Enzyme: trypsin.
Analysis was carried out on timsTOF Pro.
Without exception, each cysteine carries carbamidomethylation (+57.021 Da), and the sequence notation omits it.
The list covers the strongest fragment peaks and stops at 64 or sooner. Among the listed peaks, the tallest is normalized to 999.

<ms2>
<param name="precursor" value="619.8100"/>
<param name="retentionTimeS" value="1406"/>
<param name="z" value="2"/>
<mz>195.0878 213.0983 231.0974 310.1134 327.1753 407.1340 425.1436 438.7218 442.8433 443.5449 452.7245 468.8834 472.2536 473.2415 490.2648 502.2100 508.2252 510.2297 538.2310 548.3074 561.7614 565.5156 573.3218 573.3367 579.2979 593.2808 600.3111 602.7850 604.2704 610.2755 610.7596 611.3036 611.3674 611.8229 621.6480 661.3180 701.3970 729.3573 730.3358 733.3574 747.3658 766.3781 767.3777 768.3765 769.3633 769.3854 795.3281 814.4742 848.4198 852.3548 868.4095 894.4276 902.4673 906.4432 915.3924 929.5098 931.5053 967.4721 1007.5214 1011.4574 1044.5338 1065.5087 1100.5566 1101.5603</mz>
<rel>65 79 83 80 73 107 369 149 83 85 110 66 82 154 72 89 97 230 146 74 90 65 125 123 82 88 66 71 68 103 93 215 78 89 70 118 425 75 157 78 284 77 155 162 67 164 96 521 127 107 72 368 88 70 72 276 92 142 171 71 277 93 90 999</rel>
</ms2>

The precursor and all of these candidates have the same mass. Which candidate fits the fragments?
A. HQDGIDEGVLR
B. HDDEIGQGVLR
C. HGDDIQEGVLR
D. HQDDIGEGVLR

C, which is HGDDIQEGVLR. Matched b and y ions stand at 4 for A, 3 for B, 12 for C and 4 for D.

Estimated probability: 99%
Fragment matches: 195.0878 is b2 | 310.1134 is b3 | 407.1340 is b4-H2O | 425.1436 is b4 | 510.2297 is a5 | 538.2310 is b5 | 573.3367 is y5 | 611.3036 is prec-NH3 2+ | 701.3970 is y6 | 795.3281 is b7 | 814.4742 is y7 | 852.3548 is b8 | 929.5098 is y8 | 1044.5338 is y9 | 1101.5603 is y10